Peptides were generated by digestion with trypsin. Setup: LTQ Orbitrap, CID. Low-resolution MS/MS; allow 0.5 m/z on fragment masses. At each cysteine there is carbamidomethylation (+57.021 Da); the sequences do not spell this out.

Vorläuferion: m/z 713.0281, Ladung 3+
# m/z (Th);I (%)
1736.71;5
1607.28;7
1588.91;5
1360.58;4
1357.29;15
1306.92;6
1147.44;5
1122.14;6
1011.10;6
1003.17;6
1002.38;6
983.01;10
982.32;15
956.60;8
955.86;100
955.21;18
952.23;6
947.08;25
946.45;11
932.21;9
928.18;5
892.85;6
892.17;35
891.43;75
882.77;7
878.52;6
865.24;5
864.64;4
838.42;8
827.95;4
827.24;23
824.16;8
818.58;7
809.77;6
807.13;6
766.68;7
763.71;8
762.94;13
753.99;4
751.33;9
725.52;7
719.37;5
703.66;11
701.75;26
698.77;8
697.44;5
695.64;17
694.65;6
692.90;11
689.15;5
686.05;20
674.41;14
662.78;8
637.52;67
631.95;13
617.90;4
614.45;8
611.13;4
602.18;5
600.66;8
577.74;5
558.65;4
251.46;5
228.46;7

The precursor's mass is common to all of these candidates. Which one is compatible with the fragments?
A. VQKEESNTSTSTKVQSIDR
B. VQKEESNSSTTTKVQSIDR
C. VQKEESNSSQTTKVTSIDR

A
Matched b and y ions: 13 for A, 11 for B and 11 for C.

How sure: near certain, 99%
Matched peaks: b5 = 614.45, y17+++ = 637.52, b13-H2O++ = 701.75, b14-H2O++ = 751.33, b15++ = 824.16, y15++ = 827.24, y16++ = 891.43, y8 = 946.45, y17++ = 955.86, b18++ = 982.32